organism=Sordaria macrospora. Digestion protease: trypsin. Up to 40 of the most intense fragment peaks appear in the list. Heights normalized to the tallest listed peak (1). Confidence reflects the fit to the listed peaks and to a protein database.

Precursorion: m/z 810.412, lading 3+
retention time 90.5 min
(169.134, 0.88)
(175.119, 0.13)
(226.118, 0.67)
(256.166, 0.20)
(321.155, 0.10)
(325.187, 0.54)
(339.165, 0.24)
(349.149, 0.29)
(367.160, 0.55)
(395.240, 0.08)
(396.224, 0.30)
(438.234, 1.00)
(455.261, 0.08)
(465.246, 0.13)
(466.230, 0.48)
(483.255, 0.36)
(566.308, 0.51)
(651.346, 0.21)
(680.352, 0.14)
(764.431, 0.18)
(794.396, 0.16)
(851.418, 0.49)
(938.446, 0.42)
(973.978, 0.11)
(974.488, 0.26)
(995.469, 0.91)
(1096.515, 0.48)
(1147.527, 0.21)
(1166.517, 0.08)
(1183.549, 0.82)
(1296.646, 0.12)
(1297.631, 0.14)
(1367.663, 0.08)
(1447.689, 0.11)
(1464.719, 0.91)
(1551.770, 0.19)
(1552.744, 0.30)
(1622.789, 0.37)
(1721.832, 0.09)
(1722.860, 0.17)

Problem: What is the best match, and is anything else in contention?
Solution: QASPVPQVASPALSTGSGNNPFFR
Confidence: 99%
Other contenders: none

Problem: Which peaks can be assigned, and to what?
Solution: 1464.719 -> y14, 995.469 -> y9, 1183.549 -> y11, 226.118 -> PQ internal, 367.160 -> b4-NH3, 325.187 -> VPQ internal, 566.308 -> y4, 851.418 -> y7, 466.230 -> b5-NH3, 1096.515 -> y10, 938.446 -> y8, 1622.789 -> y16, 483.255 -> b5, 396.224 -> PQVA internal, 1551.770 -> y15, 794.396 -> y6, 680.352 -> y5, 465.246 -> b5-H2O, 175.119 -> y1, 1296.646 -> y12, 1447.689 -> y14-NH3, 973.978 -> y19 2+, 455.261 -> a5, 1367.663 -> y13, 1166.517 -> y11-NH3

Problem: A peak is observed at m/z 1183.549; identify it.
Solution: For m/z 1183.549, the assignment is y11: the last 11 residues (STGSGNNPFFR), charge 1+.

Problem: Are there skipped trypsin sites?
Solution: No site was missed.

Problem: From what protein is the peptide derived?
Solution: EDE1 protein (SMACR_08160, A0A8S8ZCT8), residues 720 to 743.